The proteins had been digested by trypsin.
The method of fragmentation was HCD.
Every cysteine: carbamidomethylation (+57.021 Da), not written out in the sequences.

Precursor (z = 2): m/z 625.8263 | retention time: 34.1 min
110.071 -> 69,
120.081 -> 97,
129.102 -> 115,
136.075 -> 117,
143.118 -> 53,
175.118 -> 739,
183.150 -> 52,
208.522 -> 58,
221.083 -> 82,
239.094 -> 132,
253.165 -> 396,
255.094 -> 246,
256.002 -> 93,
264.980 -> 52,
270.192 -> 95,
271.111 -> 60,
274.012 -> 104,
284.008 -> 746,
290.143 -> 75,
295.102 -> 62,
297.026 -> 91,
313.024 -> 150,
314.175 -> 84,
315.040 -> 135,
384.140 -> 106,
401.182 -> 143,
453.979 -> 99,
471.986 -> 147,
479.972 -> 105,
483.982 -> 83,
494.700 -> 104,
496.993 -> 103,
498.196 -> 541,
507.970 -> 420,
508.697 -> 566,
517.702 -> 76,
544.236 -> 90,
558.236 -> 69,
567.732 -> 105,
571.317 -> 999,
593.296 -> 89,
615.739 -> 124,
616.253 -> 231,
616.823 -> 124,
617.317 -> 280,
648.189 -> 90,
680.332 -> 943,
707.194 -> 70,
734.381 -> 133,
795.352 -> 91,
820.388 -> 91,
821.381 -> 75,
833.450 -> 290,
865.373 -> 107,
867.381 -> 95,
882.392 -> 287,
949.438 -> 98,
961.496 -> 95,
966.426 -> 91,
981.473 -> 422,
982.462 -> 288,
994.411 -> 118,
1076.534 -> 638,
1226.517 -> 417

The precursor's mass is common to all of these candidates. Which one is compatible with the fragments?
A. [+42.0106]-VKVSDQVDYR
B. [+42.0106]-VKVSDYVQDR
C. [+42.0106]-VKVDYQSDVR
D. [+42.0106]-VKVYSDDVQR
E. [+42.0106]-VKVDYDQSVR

B fits best.

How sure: good
Peak labels:
175.118	y1+
290.143	y2+
680.332	y5+
795.352	y6+
882.392	y7+
981.473	y8+
571.317	b5+
734.381	b6+
833.450	b7+
961.496	b8+
1076.534	b9+
401.182	y3-NH3+
865.373	y7-NH3+
616.823	p-H2O++
617.317	p-NH3++
136.075	imm Y